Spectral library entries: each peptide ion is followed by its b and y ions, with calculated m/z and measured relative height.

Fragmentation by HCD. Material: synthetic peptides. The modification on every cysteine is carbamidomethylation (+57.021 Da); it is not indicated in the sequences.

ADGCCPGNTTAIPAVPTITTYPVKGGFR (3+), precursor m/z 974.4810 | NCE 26
175.119 <18>[y1] 187.071 <14>[b2] 244.093 <15>[b3] 379.209 <7>[y3] 380.727 <31>[y7^2]
404.123 <126>[b4] 436.230 <48>[y4] 462.259 <27>[y8^2] 512.782 <18>[y9^2] 563.306 <61>[y10^2]
564.154 <225>[b5] 564.325 <25>[y5] 619.848 <43>[y11^2] 661.207 <16>[b6] 663.394 <11>[y6]
670.372 <20>[y12^2] 718.228 <29>[b7] 718.898 <999>[y13^2] 760.446 <258>[y7] 768.433 <86>[y14^2]
803.951 <12>[y15^2] 832.271 <63>[b8] 852.478 <621>[y16^2] 909.020 <99>[y17^2] 923.510 <107>[y8]
933.319 <40>[b9] 944.538 <63>[y18^2] 995.062 <90>[y19^2] 1024.557 <77>[y9] 1034.367 <19>[b10]
1045.586 <62>[y20^2] 1102.607 <20>[y21^2] 1105.404 <73>[b11] 1125.605 <140>[y10] 1131.118 <25>[y22^2]
1179.644 <326>[y23^2] 1218.488 <170>[b12] 1238.689 <28>[y11] 1259.660 <34>[y24^2] 1339.737 <26>[y12]
1386.578 <28>[b14] 1436.790 <400>[y13] 1485.646 <56>[b15] 1535.858 <12>[y14] 1606.895 <11>[y15]
1703.948 <129>[y16] 1817.032 <6>[y17]

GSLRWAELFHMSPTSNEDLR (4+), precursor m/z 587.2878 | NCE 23
175.119 <92>[y1] 266.640 <25>[y4^2] 288.203 <381>[y2] 323.661 <174>[y5^2] 367.177 <147>[y6^2]
403.230 <410>[y3] 472.568 <24>[b12^3] 504.919 <27>[b13^3] 532.273 <421>[y4] 538.601 <67>[b14^3]
575.264 <79>[y10^2] 646.315 <474>[y5] 648.640 <103>[b17^3] 664.832 <98>[b11^2] 671.362 <28>[b6]
708.348 <999>[b12^2] 717.328 <97>[y12^2] 724.677 <28>[b19^3] 733.348 <362>[y6] 756.874 <69>[b13^2]
800.405 <83>[b7] 807.398 <403>[b14^2] 850.914 <201>[b15^2] 907.936 <143>[b16^2] 913.489 <27>[b8]

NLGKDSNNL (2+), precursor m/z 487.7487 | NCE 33
132.102 <201>[y1] 228.134 <408>[b2] 246.145 <117>[y2] 285.156 <70>[b3] 413.251 <33>[b4]
528.278 <85>[b5] 562.247 <36>[y5] 615.310 <95>[b6] 690.342 <55>[y6] 729.353 <321>[b7]
747.363 <999>[y7] 843.396 <143>[b8] 860.447 <70>[y8]

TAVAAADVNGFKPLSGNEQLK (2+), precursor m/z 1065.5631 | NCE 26
147.113 <78>[y1] 173.092 <57>[b2] 260.197 <81>[y2] 272.160 <181>[b3] 343.198 <218>[b4]
388.255 <89>[y3] 414.235 <237>[b5] 485.272 <106>[b6] 600.299 <345>[b7] 699.367 <269>[b8]
765.917 <131>[y14^2] 775.394 <134>[y7] 813.410 <63>[b9] 823.431 <87>[y15^2] 858.949 <95>[y16^2]
870.432 <95>[b10] 894.468 <186>[y17^2] 929.987 <307>[y18^2] 935.968 <71>[b19^2] 979.521 <191>[y19^2]
985.531 <999>[y9] 992.510 <108>[b20^2] 1017.500 <116>[b11] 1113.626 <255>[y10] 1145.595 <159>[b12]
1317.716 <306>[y12] 1431.759 <302>[y13] 1530.828 <165>[y14] 1645.854 <149>[y15] 1716.891 <84>[y16]
1742.871 <54>[b18] 1787.929 <80>[y17]

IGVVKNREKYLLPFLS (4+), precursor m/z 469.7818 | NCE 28
106.050 <999>[y1] 171.113 <149>[b2] 219.134 <87>[y2] 270.181 <142>[b3] 369.250 <31>[b4]
434.263 <15>[b11^3] 471.957 <72>[b12^3] 504.308 <586>[b13^3] 512.817 <15>[b9^2] 553.331 <532>[b14^3]
576.339 <25>[y5] 591.026 <71>[b15^3] 594.348 <40>[b10^2] 650.890 <194>[b11^2] 707.432 <466>[b12^2]
755.959 <47>[b13^2] 829.493 <782>[b14^2] 1300.774 <20>[b11]

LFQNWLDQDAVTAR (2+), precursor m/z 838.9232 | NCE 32
175.119 <138>[y1] 246.156 <95>[y2] 261.160 <177>[b2] 347.204 <338>[y3] 389.218 <144>[b3]
446.272 <116>[y4] 503.261 <86>[b4] 517.309 <413>[y5] 587.796 <10>[y10^2] 632.336 <208>[y6]
689.341 <89>[b5] 760.395 <536>[y7] 802.425 <14>[b6] 875.422 <939>[y8] 988.506 <999>[y9]
1174.585 <492>[y10] 1288.628 <486>[y11] 1416.687 <102>[y12]

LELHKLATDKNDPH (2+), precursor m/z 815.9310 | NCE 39
156.077 <856>[y1] 243.134 <220>[b2] 253.130 <999>[y2] 368.156 <28>[y3] 482.199 <48>[y4]
493.277 <141>[b4] 610.294 <70>[y5] 621.372 <159>[b5] 725.321 <32>[y6] 734.456 <129>[b6]
805.493 <72>[b7] 826.369 <54>[y7] 897.406 <58>[y8] 1010.490 <43>[y9] 1021.568 <30>[b9]
1138.585 <55>[y10] 1378.733 <53>[b12]

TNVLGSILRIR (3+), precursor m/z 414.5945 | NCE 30
175.119 <94>[y1] 216.098 <377>[b2] 279.198 <5>[y4^2] 288.203 <23>[y2] 315.166 <55>[b3]
335.740 <23>[y5^2] 379.256 <42>[y6^2] 407.767 <999>[y7^2] 444.304 <7>[y3] 464.309 <927>[y8^2]
513.843 <783>[y9^2] 557.388 <21>[y4] 570.864 <222>[y10^2] 670.472 <7>[y5] 757.504 <12>[y6]
814.526 <65>[y7] 927.610 <16>[y8]

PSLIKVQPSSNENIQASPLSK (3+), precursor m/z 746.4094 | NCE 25
147.113 <208>[y1] 185.092 <179>[b2] 234.145 <132>[y2] 298.176 <250>[b3] 411.260 <180>[b4]
432.271 <80>[b8^2] 444.282 <540>[y4] 475.787 <131>[b9^2] 479.272 <77>[y9^2] 519.303 <77>[b10^2]
531.314 <297>[y5] 539.355 <101>[b5] 576.325 <179>[b11^2] 602.351 <635>[y6] 638.424 <128>[b6]
640.846 <453>[b12^2] 644.331 <126>[y12^2] 697.867 <665>[b13^2] 730.409 <999>[y7] 736.373 <803>[y14^2]
754.409 <537>[b14^2] 766.482 <633>[b7] 800.402 <149>[y15^2] 818.439 <226>[b15^2] 843.493 <323>[y8]
853.957 <132>[b16^2] 897.473 <228>[b17^2] 913.984 <213>[y17^2] 957.536 <444>[y9] 970.526 <192>[y18^2]
1027.068 <218>[y19^2] 1037.599 <106>[b10] 1394.727 <91>[b13]

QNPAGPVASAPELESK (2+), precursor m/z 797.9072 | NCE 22
147.113 <86>[y1] 234.145 <72>[y2] 243.109 <227>[b2] 340.162 <46>[b3] 411.199 <97>[b4]
468.220 <140>[b5] 564.301 <100>[y11^2] 676.856 <999>[y14^2] 702.367 <123>[y6] 733.878 <45>[y15^2]
860.436 <142>[y8] 931.473 <210>[y9] 1127.594 <223>[y11] 1184.616 <185>[y12] 1352.706 <200>[y14]

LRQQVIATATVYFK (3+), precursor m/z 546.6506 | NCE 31
147.113 <165>[y1] 263.658 <167>[b4^2] 270.192 <26>[b2] 294.181 <146>[y2] 313.193 <170>[b5^2]
369.735 <24>[b6^2] 398.251 <69>[b3] 457.245 <315>[y3] 526.310 <724>[b4] 556.313 <121>[y4]
625.378 <999>[b5] 657.361 <313>[y5] 728.398 <259>[y6] 809.499 <139>[b7] 829.445 <368>[y7]
900.483 <596>[y8] 981.584 <17>[b9] 1013.567 <138>[y9]

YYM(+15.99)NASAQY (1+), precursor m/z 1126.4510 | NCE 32
310.140 <221>[y2] 327.134 <601>[b2] 474.169 <999>[b3] 588.212 <314>[b4] 659.249 <860>[b5]
746.281 <151>[b6] 817.319 <138>[b7]

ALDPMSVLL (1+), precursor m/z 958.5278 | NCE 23
528.249 <57>[b5] 615.281 <125>[b6] 659.380 <258>[y6] 714.349 <999>[b7] 774.407 <73>[y7]
827.433 <763>[b8]